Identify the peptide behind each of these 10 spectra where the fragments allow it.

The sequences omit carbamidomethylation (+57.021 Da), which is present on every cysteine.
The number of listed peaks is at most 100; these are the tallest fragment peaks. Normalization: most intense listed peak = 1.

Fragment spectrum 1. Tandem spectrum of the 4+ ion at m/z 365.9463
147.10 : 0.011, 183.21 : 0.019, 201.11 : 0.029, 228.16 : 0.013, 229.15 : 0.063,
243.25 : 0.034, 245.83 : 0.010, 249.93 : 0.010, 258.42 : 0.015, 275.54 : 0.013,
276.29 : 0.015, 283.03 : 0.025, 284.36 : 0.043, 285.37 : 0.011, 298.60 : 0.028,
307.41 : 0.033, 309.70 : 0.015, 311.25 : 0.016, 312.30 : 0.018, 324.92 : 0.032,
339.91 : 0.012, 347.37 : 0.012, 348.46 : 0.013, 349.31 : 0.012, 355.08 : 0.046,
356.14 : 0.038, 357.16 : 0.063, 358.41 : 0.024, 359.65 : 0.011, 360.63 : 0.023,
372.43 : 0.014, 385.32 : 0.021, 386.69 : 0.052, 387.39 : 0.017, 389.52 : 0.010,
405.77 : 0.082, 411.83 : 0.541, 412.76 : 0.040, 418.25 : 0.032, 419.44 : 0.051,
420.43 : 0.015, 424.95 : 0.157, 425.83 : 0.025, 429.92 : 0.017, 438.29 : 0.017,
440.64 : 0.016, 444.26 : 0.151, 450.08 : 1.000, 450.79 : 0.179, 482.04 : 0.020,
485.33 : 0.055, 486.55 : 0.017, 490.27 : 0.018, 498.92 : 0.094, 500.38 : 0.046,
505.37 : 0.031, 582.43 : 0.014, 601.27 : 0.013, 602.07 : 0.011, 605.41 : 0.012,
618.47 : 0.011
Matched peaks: y7++ (424.95), y10+++ (411.83), y11+++ (450.08), b2 (229.15), y10-H2O+++ (405.77), a2 (201.11), y11-H2O+++ or y11-NH3+++ (444.26)
Possible sequences:
- LDLRDDKDTIEK (confidence 85%)
- anything else (confidence 15%)
Mass error: +2.9 ppm
Intensity explained: 58%

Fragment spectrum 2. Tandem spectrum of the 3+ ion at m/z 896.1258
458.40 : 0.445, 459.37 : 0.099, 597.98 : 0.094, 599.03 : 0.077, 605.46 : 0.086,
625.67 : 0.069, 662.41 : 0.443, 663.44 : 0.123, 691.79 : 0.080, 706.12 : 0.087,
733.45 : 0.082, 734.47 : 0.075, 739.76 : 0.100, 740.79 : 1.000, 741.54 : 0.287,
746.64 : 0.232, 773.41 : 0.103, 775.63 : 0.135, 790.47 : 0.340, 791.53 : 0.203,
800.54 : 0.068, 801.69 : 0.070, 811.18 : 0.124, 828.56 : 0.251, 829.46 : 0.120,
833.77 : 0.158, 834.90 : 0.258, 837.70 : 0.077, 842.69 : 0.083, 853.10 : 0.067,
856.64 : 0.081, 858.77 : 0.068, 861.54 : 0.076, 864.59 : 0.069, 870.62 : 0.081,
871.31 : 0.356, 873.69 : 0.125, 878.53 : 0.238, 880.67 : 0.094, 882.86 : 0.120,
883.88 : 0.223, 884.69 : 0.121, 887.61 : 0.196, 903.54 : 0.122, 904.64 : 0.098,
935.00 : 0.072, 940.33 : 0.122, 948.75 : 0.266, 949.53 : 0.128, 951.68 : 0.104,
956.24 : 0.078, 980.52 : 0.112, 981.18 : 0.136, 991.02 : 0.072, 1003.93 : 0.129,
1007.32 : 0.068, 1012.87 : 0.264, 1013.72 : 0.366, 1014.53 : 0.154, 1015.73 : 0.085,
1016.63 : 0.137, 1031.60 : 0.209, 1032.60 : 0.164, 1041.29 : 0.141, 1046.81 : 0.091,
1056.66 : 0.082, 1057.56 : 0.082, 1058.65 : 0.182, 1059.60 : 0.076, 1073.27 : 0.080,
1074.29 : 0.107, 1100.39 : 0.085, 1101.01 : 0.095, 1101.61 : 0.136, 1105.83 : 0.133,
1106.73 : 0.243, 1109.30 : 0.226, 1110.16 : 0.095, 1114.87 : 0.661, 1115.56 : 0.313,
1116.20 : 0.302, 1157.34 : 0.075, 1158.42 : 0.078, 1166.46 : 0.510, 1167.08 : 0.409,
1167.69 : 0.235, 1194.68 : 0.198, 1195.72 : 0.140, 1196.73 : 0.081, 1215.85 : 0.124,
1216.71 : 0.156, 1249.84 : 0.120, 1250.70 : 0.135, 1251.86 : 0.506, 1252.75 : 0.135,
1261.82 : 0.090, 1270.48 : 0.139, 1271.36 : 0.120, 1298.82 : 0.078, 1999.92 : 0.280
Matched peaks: nothing assigned
Possible sequences: not identified

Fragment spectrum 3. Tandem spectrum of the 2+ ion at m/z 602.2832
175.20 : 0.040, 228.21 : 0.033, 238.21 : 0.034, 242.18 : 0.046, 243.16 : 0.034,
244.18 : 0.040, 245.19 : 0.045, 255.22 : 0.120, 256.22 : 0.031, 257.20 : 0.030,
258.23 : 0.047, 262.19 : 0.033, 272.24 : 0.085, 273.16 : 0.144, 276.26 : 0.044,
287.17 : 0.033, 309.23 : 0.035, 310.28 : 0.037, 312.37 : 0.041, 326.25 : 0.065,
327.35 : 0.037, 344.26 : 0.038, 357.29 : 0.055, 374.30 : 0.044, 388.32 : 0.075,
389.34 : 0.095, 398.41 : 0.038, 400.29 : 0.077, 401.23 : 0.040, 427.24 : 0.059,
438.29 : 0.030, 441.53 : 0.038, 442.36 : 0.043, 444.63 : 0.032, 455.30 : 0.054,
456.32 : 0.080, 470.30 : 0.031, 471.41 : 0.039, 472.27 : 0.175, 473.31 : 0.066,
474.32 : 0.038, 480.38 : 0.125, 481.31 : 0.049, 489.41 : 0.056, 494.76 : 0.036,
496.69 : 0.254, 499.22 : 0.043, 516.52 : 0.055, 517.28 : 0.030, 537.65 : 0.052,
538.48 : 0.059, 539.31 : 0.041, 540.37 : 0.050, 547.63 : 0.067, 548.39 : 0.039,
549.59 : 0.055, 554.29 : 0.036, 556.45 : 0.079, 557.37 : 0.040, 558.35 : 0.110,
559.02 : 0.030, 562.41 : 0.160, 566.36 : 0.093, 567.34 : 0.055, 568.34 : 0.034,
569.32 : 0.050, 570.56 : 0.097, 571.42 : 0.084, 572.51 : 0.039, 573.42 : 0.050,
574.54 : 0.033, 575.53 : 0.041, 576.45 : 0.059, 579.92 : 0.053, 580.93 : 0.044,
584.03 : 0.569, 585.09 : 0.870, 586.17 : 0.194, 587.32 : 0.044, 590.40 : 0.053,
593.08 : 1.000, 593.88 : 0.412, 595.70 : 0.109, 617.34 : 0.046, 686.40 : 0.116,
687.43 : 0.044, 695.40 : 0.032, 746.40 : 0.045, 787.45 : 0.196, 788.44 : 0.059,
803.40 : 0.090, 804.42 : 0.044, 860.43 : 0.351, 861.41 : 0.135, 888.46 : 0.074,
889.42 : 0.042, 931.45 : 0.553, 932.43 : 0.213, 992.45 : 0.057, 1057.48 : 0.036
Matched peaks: y1 (175.20), y2 (312.37), y3 (472.27), y4 (585.09), y5 (686.40), y6 (787.45), y7 (888.46), y8++ (480.38), y10++ (566.36), b3 (244.18), b6-H2O (499.22), a4 (287.17), precursor-H2O++ (593.08), y3 M+1 (473.31), y4 M+1 (586.17), y5 M+1 (687.43), y6 M+1 (788.44), y7 M+1 (889.42)
Possible sequences:
- AGDATTTICHR picked at isotope +1 (confidence 90%)
Intensity explained: 33%

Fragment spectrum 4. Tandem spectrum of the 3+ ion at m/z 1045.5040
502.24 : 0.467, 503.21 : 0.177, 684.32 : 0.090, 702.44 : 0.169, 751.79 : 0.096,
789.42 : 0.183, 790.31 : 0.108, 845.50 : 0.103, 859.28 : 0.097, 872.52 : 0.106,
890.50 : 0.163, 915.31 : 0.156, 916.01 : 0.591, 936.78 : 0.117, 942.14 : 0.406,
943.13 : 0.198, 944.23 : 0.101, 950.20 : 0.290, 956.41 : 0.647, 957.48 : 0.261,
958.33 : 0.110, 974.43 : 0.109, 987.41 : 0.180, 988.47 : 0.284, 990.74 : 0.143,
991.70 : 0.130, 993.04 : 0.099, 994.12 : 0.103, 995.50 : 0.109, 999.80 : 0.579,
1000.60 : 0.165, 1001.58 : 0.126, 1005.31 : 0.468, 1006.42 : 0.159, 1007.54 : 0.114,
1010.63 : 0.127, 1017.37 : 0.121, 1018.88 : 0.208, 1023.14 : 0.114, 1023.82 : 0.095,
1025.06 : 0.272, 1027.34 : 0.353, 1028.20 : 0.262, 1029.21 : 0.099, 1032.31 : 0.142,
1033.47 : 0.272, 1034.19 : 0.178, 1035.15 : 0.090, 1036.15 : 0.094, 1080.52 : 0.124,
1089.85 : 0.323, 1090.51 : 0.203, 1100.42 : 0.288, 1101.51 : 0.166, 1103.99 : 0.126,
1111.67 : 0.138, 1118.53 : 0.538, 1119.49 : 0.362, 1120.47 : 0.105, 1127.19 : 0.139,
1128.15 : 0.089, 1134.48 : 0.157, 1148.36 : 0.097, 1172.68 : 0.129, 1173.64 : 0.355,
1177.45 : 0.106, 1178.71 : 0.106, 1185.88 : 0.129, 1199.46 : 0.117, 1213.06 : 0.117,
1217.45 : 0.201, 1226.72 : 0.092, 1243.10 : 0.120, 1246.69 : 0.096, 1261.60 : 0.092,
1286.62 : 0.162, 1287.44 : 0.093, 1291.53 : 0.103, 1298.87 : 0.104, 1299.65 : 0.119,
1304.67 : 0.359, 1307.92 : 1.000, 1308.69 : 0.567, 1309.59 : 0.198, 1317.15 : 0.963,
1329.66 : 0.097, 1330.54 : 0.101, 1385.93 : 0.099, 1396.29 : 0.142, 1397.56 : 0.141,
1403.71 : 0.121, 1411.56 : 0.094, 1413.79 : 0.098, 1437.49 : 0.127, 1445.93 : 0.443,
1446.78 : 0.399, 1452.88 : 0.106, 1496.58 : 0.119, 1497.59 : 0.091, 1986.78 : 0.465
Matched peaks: nothing assigned
Possible sequences: no confident match

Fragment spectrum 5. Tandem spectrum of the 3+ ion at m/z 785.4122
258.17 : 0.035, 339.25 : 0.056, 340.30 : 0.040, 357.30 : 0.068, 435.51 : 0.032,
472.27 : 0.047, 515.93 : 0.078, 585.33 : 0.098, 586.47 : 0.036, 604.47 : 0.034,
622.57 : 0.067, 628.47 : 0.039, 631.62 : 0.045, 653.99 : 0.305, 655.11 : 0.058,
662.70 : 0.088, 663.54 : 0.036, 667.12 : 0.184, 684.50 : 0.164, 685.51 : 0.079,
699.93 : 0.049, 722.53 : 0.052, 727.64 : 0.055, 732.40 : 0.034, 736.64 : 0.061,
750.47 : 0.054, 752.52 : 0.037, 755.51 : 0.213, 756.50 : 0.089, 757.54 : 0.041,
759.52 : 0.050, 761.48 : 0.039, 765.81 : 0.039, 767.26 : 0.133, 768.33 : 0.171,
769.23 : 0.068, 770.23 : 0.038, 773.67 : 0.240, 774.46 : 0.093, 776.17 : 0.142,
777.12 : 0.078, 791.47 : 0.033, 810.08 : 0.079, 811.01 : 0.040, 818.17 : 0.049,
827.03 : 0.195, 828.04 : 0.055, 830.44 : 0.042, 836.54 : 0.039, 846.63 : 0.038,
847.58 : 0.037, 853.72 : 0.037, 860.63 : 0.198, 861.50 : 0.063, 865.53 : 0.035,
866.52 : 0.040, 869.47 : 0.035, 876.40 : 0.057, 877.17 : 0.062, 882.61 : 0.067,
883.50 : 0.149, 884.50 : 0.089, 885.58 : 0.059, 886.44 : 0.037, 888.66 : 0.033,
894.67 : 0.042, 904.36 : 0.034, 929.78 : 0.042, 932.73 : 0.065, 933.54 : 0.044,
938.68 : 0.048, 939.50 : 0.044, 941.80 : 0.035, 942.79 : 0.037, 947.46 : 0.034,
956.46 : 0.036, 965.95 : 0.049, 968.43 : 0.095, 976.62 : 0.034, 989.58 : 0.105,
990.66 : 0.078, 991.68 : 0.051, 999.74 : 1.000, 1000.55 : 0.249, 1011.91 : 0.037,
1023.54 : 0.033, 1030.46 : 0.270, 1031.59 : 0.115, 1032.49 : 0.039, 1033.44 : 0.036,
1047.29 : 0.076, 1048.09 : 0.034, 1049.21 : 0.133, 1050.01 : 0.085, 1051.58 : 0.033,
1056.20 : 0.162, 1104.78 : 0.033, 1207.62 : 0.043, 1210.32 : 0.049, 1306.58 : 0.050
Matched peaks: nothing assigned
Possible sequences: none found

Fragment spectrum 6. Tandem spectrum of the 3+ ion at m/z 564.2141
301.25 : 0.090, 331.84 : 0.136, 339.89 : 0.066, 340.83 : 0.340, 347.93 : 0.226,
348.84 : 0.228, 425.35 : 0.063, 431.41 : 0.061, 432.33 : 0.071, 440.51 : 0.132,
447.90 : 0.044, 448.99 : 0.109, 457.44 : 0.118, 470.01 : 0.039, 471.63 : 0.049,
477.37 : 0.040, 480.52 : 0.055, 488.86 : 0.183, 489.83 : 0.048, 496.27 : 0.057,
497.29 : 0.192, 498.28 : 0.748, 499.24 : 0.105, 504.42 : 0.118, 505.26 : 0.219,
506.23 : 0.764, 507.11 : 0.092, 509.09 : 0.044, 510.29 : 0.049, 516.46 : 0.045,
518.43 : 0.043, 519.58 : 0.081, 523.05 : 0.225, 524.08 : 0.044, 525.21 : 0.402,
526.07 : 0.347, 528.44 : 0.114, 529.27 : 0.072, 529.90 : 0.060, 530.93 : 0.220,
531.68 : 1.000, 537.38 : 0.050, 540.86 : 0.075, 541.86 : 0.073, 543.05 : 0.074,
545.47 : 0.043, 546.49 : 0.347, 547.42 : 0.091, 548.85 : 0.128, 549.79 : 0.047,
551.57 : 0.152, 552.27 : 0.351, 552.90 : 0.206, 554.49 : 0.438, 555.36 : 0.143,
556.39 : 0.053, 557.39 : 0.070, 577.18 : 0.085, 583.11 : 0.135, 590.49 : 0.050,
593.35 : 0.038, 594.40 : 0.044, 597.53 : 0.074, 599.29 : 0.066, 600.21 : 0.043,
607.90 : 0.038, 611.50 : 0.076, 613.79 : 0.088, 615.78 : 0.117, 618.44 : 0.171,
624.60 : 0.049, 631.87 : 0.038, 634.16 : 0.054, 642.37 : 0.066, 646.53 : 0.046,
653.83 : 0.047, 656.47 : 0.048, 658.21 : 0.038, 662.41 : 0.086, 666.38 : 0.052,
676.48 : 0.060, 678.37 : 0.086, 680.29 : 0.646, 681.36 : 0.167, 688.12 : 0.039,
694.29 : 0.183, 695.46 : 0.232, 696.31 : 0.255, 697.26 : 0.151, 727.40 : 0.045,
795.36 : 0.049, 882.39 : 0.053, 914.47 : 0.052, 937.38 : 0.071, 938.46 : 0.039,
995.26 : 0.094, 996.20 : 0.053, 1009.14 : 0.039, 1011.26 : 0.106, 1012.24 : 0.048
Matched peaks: nothing assigned
Possible sequences: no peptide assigned

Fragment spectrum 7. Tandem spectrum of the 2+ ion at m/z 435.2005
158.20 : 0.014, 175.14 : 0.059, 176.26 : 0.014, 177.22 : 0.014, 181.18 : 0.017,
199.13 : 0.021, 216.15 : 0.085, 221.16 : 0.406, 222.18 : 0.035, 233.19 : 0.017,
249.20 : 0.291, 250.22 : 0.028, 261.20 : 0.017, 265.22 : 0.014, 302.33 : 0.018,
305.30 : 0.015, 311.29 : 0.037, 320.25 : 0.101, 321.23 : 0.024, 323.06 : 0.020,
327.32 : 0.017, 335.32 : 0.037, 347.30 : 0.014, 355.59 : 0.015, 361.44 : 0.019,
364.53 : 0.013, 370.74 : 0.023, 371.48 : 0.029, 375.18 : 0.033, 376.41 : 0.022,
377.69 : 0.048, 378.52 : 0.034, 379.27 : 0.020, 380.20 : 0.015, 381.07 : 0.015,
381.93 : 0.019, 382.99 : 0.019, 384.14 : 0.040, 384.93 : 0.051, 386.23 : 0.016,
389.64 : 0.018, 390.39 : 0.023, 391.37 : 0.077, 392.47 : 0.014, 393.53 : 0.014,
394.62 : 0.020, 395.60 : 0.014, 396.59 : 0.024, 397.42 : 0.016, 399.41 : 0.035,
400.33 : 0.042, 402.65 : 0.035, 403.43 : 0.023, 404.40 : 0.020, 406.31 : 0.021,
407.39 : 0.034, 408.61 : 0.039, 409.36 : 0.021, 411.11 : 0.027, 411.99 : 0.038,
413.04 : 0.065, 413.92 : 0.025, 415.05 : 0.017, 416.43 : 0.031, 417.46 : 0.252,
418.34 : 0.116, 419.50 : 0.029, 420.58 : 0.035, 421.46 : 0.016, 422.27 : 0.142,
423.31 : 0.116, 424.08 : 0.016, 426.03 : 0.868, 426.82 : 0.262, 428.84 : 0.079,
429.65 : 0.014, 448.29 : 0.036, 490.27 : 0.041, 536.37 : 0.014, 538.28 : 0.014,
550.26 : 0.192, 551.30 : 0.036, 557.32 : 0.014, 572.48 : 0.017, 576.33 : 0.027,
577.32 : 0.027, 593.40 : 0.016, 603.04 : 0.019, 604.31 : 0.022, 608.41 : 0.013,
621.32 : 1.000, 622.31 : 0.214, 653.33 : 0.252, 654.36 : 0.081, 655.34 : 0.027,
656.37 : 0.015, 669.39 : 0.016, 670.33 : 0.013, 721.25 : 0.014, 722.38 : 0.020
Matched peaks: y1 (175.14), y2 (335.32), y3 (422.27), y4 (550.26), y5 (621.32), b2 (249.20), b3 (320.25), b4 (448.29), y5-NH3 (604.31), a2 (221.16), precursor-H2O++ (426.03), y4 M+1 (551.30), y5 M+1 (622.31)
Possible sequences:
- TFAQSCR (confidence 90%)
Mass error: +0.4 ppm
Intensity explained: 52%
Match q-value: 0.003

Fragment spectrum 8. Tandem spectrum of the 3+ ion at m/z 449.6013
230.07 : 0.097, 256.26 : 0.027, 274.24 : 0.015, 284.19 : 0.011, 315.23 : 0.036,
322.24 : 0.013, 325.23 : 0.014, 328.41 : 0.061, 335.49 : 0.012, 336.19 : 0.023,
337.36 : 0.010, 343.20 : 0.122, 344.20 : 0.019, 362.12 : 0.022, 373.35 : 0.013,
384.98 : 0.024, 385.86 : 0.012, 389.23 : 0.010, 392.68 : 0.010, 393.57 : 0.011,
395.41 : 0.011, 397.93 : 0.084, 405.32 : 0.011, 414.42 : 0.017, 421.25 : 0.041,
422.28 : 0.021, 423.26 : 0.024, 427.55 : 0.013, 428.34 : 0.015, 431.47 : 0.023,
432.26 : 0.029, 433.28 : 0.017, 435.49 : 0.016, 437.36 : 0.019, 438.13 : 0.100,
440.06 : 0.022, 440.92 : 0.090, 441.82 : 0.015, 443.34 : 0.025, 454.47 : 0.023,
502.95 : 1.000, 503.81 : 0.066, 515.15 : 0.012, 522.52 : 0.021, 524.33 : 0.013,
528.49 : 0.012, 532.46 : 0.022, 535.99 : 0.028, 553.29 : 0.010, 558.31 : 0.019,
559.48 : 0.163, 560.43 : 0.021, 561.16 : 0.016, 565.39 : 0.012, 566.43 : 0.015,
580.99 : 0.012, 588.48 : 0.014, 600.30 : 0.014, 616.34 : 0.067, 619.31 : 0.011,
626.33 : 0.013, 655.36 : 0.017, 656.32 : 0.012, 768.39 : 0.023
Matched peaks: y7++ (397.93), y8++ (454.47), y9++ (502.95), y10++ (559.48), y11++ (616.34), b2 (230.07), b3 (343.20), b4 (440.06), y2-H2O (256.26), b4-NH3 (423.26), a3 (315.23)
Possible sequences:
- DNLPIPLRPGVR (confidence 98%)
Mass error: -0.7 ppm
Intensity explained: 60%
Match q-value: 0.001

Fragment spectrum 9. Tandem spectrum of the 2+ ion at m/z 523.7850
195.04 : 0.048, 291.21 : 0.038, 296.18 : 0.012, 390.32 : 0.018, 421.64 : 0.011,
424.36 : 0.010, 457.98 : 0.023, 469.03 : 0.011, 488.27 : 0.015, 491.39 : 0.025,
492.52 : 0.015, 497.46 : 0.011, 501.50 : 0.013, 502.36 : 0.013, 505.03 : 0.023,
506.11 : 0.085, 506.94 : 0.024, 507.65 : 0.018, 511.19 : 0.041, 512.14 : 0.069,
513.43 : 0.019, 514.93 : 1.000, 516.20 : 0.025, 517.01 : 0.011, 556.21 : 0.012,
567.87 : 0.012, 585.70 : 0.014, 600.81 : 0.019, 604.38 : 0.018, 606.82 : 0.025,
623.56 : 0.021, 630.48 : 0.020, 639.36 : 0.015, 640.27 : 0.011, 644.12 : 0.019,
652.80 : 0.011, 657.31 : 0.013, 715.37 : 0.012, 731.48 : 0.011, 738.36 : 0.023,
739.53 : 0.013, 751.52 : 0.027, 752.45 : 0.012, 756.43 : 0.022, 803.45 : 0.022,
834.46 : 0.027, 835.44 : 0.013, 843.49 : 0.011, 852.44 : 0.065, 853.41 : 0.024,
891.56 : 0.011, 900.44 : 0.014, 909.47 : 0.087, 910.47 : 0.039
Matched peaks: nothing assigned
Possible sequences: unassigned

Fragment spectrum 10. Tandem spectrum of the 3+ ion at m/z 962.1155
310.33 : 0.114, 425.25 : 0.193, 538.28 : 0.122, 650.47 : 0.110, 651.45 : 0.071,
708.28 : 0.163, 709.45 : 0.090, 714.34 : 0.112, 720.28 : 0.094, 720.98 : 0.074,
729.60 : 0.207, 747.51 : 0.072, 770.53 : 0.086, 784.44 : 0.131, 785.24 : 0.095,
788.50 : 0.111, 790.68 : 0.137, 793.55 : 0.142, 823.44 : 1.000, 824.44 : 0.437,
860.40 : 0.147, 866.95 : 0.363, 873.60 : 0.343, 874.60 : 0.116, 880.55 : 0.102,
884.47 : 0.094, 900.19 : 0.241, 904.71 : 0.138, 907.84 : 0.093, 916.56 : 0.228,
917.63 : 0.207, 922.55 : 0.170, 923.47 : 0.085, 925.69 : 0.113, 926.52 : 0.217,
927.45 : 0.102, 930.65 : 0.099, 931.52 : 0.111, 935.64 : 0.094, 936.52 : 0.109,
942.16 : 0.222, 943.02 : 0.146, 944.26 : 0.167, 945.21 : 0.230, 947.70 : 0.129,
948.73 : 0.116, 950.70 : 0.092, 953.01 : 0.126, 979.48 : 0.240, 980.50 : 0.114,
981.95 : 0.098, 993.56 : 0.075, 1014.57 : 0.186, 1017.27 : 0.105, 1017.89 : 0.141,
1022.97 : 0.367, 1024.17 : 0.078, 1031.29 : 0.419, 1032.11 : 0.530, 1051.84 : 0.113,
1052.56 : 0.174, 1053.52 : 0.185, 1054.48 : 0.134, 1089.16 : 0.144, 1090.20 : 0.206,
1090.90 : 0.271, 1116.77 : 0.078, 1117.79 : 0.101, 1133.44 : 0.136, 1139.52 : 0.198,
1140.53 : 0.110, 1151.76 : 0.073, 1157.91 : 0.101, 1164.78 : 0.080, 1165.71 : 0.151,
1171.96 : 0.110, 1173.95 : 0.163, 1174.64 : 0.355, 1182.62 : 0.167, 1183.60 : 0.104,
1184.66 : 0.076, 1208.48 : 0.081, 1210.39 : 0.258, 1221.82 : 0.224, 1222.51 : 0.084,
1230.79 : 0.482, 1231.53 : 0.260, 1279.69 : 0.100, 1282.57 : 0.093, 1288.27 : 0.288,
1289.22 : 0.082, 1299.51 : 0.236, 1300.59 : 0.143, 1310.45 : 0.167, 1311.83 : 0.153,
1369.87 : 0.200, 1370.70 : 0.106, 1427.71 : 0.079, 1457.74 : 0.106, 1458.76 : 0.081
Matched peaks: nothing assigned
Possible sequences: no reliable match

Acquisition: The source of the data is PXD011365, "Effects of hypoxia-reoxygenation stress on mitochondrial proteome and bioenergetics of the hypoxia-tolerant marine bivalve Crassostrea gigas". Taxon: Magallana gigas. Enzyme: trypsin. Low-resolution MS/MS; allow 0.5 m/z on fragment masses.